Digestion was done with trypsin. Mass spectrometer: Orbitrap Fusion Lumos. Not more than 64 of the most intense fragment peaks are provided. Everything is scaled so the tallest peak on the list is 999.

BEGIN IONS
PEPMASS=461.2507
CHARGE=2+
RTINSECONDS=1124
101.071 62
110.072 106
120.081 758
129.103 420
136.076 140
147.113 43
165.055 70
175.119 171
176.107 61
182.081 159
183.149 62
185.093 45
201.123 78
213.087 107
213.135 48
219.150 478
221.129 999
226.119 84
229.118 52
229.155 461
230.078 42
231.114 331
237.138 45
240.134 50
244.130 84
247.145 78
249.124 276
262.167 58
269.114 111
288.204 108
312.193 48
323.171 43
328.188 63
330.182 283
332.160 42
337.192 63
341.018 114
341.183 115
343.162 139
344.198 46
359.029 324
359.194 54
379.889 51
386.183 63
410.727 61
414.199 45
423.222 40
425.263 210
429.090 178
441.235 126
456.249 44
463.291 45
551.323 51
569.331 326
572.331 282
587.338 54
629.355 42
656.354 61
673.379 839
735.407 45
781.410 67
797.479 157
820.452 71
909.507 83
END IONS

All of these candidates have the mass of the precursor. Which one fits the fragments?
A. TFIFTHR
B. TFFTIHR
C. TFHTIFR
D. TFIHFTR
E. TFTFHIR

Chosen: E (TFTFHIR). Count the b and y ions that match: 6 for A, 7 for B, 7 for C, 6 for D and 9 for E.

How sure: 99%
Interpreted peaks: 110.072 -> Imm-H; 120.081 -> Imm-F; 175.119 -> y1; 221.129 -> a2; 231.114 -> b2-H2O; 249.124 -> b2; 288.204 -> y2; 328.188 -> y5-H2O++; 332.160 -> b3-H2O; 337.192 -> y5++; 386.183 -> int. TFH; 410.727 -> y6++; 425.263 -> y3; 572.331 -> y4; 656.354 -> y5-NH3; 673.379 -> y5; 820.452 -> y6